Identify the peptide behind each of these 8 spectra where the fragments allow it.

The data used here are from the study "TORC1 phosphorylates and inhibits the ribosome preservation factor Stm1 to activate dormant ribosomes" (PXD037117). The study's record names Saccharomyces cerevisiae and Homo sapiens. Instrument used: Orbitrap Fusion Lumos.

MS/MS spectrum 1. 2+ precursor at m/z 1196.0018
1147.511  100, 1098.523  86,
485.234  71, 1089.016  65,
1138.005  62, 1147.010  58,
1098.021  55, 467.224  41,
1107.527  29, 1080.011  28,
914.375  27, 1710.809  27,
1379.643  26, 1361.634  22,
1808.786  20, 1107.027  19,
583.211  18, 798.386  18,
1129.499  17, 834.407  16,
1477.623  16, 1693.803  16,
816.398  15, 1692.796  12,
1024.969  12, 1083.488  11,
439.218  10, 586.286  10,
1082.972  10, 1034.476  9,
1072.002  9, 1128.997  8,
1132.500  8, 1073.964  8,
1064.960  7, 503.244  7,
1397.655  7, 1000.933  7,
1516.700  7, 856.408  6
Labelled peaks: none
Candidate peptides: no reliable match

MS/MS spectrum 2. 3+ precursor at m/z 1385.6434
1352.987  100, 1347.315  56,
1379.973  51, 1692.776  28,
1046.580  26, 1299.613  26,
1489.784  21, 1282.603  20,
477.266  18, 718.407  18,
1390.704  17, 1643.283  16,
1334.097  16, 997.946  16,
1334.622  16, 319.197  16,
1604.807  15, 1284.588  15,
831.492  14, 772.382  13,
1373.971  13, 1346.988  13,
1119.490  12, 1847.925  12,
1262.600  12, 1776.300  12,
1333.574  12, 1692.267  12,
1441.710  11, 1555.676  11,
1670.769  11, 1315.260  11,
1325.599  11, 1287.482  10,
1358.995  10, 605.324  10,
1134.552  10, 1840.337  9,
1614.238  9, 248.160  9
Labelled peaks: none
Candidate peptides: unidentified

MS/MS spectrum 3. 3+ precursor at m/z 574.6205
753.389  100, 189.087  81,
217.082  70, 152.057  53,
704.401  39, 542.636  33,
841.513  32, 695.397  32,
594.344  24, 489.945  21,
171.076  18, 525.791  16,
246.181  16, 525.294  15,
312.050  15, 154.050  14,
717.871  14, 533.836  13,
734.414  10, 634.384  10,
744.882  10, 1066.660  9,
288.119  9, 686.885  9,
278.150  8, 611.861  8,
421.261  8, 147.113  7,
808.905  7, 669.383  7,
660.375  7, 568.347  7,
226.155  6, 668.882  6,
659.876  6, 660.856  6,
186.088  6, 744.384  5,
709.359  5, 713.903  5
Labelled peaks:
147.113 → y1
246.181 → y2
841.513 → y7
421.261 → y7++
1066.660 → y9
533.836 → y9++
660.856 → y11++
717.871 → y12++
753.389 → y13++
217.082 → b2
288.119 → b3
568.347 → y10-H3PO4++
611.861 → y11-H3PO4++
668.882 → y12-H3PO4++
709.359 → y12-NH3++
704.401 → y13-H3PO4++
744.384 → y13-H2O++
744.882 → y13-NH3++
808.905 → y14-H2O++
189.087 → a2
186.088 → AN internal
226.155 → PK internal
669.383 → y12-H3PO4++ iso1
Candidate peptides:
1. SEANSS(ph)PKPQKLEVK (0.95)
PTMs: phosphorylation on S6
Bond coverage: 7 of 14

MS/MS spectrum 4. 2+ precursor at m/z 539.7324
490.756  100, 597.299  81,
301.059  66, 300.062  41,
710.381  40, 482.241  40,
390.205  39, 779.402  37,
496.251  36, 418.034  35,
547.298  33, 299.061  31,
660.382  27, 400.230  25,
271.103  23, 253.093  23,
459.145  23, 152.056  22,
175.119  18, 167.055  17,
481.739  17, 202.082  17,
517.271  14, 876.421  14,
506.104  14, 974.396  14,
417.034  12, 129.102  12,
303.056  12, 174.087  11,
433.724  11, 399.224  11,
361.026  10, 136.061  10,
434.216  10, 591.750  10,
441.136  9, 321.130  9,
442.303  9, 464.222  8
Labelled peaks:
175.119 → y1
496.251 → y4
597.299 → y5
710.381 → y6
202.082 → b2
779.402 → y7-H3PO4
390.205 → y7-H3PO4++
433.724 → y8-H3PO4++
271.103 → b3-H3PO4
174.087 → a2
Candidate peptides:
1. NSS(ph)LTSAYR (0.98)
PTMs: phosphorylation on S3
Bond coverage: 5 of 8

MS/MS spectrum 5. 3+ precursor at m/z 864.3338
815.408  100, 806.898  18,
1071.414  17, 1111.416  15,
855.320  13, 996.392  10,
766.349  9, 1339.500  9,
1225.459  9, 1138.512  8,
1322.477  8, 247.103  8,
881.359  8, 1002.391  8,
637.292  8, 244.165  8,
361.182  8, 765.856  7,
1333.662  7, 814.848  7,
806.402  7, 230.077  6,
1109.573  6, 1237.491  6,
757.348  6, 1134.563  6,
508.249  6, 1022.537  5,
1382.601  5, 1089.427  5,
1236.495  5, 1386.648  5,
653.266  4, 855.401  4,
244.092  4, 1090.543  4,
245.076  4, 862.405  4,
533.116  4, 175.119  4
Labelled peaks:
175.119 → y1
361.182 → y3
508.249 → y4
637.292 → y5
881.359 → y7
996.392 → y8
1111.416 → y9
1225.459 → y10
1339.500 → y11
653.266 → b5
855.320 → b7
1002.391 → b8
1089.427 → b9
1322.477 → y11-NH3
757.348 → b7-H3PO4
1071.414 → b9-H2O
1382.601 → b12-H3PO4
Candidate peptides:
1. RTS(ph)DLSDFSYNNDDDEEFGER (0.65)
2. RT(ph)SDLSDFSYNNDDDEEFGER (0.25)
3. RTSDLS(ph)DFSYNNDDDEEFGER (0.05)

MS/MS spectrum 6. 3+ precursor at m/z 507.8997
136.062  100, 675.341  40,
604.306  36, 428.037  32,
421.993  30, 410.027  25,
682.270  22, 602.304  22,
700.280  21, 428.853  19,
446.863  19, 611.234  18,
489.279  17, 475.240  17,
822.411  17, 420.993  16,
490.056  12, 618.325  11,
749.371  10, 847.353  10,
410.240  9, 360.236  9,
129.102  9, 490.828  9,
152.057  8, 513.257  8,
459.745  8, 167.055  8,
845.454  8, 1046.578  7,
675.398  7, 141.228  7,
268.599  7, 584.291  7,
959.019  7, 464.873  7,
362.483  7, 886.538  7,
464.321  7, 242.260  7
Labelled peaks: none
Candidate peptides: unassigned

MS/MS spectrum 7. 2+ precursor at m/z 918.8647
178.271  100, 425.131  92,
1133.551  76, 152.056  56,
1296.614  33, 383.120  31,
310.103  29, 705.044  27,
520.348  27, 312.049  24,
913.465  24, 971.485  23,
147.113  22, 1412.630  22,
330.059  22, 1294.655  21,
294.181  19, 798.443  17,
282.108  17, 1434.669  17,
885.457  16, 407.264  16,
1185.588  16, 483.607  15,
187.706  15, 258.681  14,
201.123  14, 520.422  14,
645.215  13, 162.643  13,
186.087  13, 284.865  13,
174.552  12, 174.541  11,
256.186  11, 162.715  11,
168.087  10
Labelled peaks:
147.113 → y1
294.181 → y2
407.264 → y3
520.348 → y4
798.443 → y6
913.465 → y7
1133.551 → y9
1296.614 → y10
Candidate peptides:
1. (ac)-S(ph)SEDYGYDYDLLFK (0.50)
2. (ac)-SS(ph)EDYGYDYDLLFK (0.45)

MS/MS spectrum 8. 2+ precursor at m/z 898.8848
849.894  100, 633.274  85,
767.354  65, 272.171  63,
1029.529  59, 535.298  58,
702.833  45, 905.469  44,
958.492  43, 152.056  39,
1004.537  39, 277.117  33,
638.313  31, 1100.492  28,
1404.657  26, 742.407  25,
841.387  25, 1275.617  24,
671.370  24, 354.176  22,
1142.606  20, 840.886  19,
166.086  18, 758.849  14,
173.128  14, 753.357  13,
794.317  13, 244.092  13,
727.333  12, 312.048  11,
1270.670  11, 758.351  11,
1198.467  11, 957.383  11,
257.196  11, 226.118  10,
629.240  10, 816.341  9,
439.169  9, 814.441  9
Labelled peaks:
166.086 → y1
257.196 → b2
671.370 → b6
742.407 → b7
905.469 → b8
1004.537 → b9
816.341 → b14++
277.117 → y2-H2O
794.317 → y7-H3PO4
957.383 → y8-H3PO4
1275.617 → b12-H3PO4
638.313 → b12-H3PO4++
1404.657 → b13-H3PO4
702.833 → b13-H3PO4++
767.354 → b14-H3PO4++
849.894 → precursor-H3PO4++
244.092 → GDA internal
Candidate peptides:
1. KKELGDAYVSS(ph)DEEF (0.65)
2. KKELGDAYVS(ph)SDEEF (0.35)